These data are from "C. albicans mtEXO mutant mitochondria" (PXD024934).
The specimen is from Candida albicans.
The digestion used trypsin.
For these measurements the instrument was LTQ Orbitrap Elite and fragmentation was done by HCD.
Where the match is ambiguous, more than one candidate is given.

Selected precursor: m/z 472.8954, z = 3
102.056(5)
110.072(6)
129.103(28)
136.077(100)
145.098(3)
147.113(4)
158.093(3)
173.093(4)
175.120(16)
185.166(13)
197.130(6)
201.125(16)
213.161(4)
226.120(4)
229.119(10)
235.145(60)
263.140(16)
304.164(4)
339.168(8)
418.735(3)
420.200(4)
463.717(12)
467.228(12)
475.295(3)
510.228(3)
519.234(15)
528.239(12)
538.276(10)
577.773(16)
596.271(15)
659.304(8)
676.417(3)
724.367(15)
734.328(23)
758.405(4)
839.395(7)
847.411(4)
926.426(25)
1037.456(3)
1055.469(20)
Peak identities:
ion	m/z
y1	175.12
y2	304.16
y3	467.23
y4	596.27
y5	724.37
y6	839.40
y6++	420.20
y7	926.43
y7++	463.72
y8	1055.47
y8++	528.24
y9++	577.77
y10++	659.30
b2	263.14
y1-NH3	158.09
y8-H2O	1037.46
y8-H2O++	519.23
a2	235.15
int(VE-CO)	201.13
int(VE)	229.12
imm E	102.06
imm Y	136.08
Top candidate: VYVESDKEYER
Confidence in the match: very high, 99%
Mods: none | Elemental formula: C62H93N15O23 | Calculated monoisotopic mass: 1415.6569 Da | Error: +5.3 ppm | Cleavages seen: 10 of 10 | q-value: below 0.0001 | Organism: Candida albicans | Neutral mass: 1415.664 Da